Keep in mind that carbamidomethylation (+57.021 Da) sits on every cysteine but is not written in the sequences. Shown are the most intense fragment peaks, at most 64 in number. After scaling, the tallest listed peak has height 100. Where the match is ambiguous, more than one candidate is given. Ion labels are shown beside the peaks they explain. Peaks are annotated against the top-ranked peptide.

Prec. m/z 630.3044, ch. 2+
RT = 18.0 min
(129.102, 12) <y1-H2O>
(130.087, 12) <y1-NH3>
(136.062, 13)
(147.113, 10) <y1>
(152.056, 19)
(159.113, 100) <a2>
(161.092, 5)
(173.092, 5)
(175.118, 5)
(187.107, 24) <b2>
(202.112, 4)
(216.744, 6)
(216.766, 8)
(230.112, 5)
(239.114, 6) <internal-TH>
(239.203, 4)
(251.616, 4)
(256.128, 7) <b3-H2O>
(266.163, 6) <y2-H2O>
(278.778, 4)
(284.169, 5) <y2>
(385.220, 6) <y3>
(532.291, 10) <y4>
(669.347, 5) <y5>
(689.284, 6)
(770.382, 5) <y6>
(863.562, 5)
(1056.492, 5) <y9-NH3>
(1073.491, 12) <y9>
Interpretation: SVSTDTHFTHK [99%]
Calculated mass: 1258.5942 Da
Precursor error: +0.0 ppm
Intensity explained: 71%
Backbone bonds with an ion: 7 of 10
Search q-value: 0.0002
Protein: Alkyl hydroperoxide reductase C (ahpC, B4ETU3)
Residues: 70-80
Termini: one end was not made by the enzyme
Stretches of unproven order: S1-V2, S3-D5

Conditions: The study covers Candida albicans and Proteus mirabilis HI4320. The sample: strain: HI4320; medium: KBM cell culture medium; treatment: none (unconditioned medium); time: 5 h. Protein cleavage by trypsin. Measurements were performed with Q Exactive HF as the instrument.